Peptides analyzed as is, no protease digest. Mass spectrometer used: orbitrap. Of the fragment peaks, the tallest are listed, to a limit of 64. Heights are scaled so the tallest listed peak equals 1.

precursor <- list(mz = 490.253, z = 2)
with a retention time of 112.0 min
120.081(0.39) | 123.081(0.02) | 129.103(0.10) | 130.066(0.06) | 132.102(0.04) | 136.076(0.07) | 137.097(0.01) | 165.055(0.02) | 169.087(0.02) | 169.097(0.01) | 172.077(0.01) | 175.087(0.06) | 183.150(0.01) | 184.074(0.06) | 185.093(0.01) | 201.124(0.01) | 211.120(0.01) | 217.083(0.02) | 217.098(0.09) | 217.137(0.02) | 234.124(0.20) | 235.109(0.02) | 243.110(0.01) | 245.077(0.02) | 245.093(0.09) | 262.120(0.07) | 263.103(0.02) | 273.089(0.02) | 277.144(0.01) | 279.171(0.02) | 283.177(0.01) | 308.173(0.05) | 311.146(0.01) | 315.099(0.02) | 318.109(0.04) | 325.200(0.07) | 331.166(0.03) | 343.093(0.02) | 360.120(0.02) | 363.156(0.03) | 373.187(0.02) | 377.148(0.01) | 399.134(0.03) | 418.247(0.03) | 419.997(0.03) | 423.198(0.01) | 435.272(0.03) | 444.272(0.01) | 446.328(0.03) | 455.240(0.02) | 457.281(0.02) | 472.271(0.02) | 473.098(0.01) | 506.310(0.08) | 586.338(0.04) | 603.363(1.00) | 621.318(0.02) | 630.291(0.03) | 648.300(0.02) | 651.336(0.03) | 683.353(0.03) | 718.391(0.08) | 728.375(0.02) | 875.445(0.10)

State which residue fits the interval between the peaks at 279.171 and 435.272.
The gap comes to 156.101. The residue that fits is arginine (R), residue mass 156.101.

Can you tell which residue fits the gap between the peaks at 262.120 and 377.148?
Difference 115.028, in line with aspartate (D) (residue mass 115.027).

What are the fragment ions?
y1 +L (132.102) | y2 +F (279.171) | y3 +R (435.272) | y4 +A (506.310) | y5 +P (603.363) | y6 +D (718.391) | b2 +NF (262.120) | b3 +D (377.148) | y3-NH3 (418.247) | y5-NH3 (586.338) | b2-NH3 (245.093) | b3-NH3 (360.120) | a2 (234.124) | internal PA (169.097) | internal FD-CO (235.109) | internal FD (263.103) | internal PAR (325.200) | internal PARF (472.271) | imm(F) (120.081)

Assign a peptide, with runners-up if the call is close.
NFDPARFL (99%)